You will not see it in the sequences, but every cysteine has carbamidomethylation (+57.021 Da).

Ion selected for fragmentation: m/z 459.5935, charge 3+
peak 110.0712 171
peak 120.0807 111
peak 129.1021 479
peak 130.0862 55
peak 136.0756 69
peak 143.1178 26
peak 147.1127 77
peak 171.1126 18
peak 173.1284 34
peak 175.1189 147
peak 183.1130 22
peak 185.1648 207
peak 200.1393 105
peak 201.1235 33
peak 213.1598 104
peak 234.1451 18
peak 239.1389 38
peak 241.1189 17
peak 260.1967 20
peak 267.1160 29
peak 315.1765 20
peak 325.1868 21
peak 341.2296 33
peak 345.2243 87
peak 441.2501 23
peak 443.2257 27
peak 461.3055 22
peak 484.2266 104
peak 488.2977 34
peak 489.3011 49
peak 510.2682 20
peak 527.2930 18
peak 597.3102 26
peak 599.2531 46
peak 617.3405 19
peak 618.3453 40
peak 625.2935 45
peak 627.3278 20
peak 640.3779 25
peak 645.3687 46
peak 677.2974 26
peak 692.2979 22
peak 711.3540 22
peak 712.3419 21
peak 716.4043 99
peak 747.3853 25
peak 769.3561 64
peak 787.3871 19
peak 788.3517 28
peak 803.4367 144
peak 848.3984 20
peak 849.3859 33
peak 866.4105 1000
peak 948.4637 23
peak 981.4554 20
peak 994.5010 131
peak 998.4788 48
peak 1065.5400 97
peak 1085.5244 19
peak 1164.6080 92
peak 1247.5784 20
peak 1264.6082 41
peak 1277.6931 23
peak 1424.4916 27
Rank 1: VLVAKPGLDGHDR [99%]
Molecular formula: C60H101N19O18 | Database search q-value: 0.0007 | Neutral mass: 1375.759 Da | Residues whose order the peaks leave open: G10-D12
Assignments: 110.0712 [Imm-H], 143.1178 [internal-VA-CO], 171.1126 [internal-VA], 175.1189 [y1+], 185.1648 [a2+], 200.1393 [internal-AK], 213.1598 [b2+], 484.2266 [y4+], 599.2531 [y5+], 712.3419 [y6+], 769.3561 [y7+], 848.3984 [y8-H2O+], 849.3859 [y8-NH3+], 866.4105 [y8+], 994.5010 [y9+], 1065.5400 [y10+], 1164.6080 [y11+], 1277.6931 [y12+]

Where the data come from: The proteins had been digested by trypsin. The experiment used Orbitrap Exploris 480 as its mass spectrometer.